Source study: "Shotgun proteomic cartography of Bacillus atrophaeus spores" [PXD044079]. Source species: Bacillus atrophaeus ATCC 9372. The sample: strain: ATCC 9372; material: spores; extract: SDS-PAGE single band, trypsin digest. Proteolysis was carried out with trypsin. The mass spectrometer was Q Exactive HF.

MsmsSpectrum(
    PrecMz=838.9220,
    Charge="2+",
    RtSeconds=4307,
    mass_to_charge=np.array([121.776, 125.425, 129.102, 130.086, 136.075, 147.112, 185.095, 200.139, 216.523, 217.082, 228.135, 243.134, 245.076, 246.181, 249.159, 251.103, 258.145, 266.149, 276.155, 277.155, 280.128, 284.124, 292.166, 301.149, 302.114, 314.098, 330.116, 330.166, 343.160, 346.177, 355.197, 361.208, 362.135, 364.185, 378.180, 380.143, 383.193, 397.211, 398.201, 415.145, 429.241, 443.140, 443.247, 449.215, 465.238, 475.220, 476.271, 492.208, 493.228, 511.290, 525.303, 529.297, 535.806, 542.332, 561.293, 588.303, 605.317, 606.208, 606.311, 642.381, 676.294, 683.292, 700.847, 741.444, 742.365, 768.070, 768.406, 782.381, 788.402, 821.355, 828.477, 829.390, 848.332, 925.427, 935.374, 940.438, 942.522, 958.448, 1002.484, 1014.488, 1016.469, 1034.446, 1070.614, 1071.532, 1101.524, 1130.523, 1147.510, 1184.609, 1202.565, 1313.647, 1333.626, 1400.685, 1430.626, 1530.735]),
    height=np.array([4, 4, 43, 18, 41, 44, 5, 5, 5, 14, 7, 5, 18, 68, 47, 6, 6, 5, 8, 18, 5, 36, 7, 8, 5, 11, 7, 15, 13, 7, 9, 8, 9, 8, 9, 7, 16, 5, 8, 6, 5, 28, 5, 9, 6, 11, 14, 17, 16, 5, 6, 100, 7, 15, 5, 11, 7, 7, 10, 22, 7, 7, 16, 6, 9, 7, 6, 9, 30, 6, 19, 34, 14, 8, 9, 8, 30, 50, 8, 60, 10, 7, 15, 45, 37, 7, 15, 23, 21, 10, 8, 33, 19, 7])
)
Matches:
1. LYSELIESHESLEK - 0.99
PTMs: none
Molecular formula: C74H117N17O27
Calculated mass: 1675.8305 Da
Mass error: -0.6 ppm
Matched intensity: 40%
Protein: Nucleotidyltransferase-like domain-containing protein (BATR1942_01950, A0ABM5LU24)
Location: 189-202
Taxon: Bacillus atrophaeus
Labelled peaks:
mz,ion
147.112,y1
276.155,y2
476.271,y4
605.317,y5
742.365,y6
829.390,y7
958.448,y8
1071.532,y9
1184.609,y10
1313.647,y11
1400.685,y12
700.847,y12++
782.381,y13++
277.155,b2
364.185,b3
493.228,b4
606.311,b5
1530.735,b13
129.102,y1-H2O
130.086,y1-NH3
258.145,y2-H2O
940.438,y8-H2O
346.177,b3-H2O
475.220,b4-H2O
588.303,b5-H2O
249.159,a2
330.166,internal SEL
362.135,internal YSE-H2O
380.143,internal YSE
443.247,internal SELI
136.075,Imm-Y
Probably mixed in: AGVDMTSPEPIEAAC[+57.0215]K/2 at m/z 838.39, with b3 228.135, b4 343.160, y3 378.180, y4 449.215, y9 1014.488, y10 1101.524, y11 1202.565